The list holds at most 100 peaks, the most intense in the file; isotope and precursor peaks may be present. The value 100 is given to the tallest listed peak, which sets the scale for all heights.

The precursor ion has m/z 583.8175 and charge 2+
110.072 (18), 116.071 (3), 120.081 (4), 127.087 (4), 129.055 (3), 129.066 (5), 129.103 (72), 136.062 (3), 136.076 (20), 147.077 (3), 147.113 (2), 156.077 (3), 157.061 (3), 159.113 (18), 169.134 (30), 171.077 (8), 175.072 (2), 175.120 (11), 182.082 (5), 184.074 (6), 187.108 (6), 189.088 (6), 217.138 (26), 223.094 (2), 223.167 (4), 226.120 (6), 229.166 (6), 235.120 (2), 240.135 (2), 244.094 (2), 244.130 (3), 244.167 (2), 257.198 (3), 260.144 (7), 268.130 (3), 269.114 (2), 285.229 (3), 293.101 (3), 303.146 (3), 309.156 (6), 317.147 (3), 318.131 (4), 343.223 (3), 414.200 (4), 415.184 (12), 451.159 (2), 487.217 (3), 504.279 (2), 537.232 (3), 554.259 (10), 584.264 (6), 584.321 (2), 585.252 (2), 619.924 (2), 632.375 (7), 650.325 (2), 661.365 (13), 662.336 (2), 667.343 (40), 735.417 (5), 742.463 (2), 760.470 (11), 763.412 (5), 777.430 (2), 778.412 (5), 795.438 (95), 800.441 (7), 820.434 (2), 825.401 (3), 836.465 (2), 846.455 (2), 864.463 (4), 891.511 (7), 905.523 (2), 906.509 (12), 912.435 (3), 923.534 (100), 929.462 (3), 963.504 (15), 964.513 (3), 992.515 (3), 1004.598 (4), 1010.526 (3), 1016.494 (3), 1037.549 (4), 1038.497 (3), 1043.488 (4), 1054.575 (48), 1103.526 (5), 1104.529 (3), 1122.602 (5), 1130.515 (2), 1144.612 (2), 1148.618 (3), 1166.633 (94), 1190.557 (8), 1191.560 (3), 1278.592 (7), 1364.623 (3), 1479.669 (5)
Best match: SVYRGSLTQR 0.90
Chemical formula: C49H83N17O16; Calculated mass: 1165.6204 Da; Mass error: +0.1 ppm; Share of listed intensity explained: 22%; Cleavages seen: 6 of 9; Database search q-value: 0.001; From protein: Melanophilin (MLPH, Q9BV36); Taxon: Homo sapiens
Peak annotations: 136.08 = immonium Y | 159.11 = a2 | 175.12 = y1 | 187.11 = b2 | 650.33 = b6 | 661.37 = y6 | 735.42 = a7 | 763.41 = b7 | 800.44 = y7-NH3 | 836.47 = a8 | 846.46 = b8-H2O | 864.46 = b8 | 963.50 = y8-NH3 | 964.51 = y8-NH3 iso1 | 992.52 = b9 | 1166.63 = precursor

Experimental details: The sample originates from Homo sapiens. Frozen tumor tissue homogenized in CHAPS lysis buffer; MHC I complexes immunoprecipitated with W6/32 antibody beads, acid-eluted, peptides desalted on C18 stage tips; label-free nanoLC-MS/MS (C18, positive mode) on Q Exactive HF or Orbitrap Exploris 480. Experimental condition: material: lung tumor tissue; clinical group: non-small cell lung carcinoma; extract: MHC class I immunoprecipitation (W6/32), eluted peptides. The peptides were measured without protease digestion.